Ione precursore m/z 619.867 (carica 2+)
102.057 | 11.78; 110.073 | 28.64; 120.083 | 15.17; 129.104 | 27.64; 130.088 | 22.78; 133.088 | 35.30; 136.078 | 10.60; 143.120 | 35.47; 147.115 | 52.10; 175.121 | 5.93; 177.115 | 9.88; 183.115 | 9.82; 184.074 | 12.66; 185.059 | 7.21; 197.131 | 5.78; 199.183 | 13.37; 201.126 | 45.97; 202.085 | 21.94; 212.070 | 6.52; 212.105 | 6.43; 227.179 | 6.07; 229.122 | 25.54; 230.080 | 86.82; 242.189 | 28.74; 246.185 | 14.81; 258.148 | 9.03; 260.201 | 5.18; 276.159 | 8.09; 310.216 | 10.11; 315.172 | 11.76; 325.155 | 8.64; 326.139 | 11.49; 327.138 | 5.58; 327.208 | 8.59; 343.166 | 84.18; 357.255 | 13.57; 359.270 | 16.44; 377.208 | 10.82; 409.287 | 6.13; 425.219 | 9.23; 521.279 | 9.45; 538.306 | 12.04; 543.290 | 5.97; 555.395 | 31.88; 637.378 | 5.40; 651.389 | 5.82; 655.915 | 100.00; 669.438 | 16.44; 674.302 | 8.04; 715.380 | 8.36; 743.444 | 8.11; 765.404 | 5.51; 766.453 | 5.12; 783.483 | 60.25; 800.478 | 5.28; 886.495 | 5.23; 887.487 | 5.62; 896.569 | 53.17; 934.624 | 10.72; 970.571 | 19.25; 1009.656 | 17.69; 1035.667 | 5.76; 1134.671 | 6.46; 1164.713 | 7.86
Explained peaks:
  129.104 y1-18
  130.088 y1-17
  147.115 y1
  197.131 internal PV
  199.183 internal LL-28
  201.126 internal DL-28
  202.085 a2
  212.070 b2-18
  212.105 internal NP
  227.179 internal LL
  229.122 internal DL
  230.080 b2
  246.185 y2
  310.216 internal PVL
  315.172 a3
  325.155 b3-18
  326.139 b3-17
  343.166 b3
  359.270 y3
  409.287 internal PVLV
  425.219 internal NNPV
  555.395 y5
  669.438 y6
  766.453 y7-17
  783.483 y7
  896.569 y8
  1009.656 y9
Peptide matches:
1) NDLLNNPVLVK: secure, 99%
Mods: none; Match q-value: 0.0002

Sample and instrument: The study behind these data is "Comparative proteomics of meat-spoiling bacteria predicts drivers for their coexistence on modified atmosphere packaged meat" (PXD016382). Recorded for this sample: material: bacterial cells; medium: meat simulation medium; time: exponential growth phase. Digestion was done with trypsin. Fragmentation was carried out by HCD, with Q Exactive HF-X as the instrument.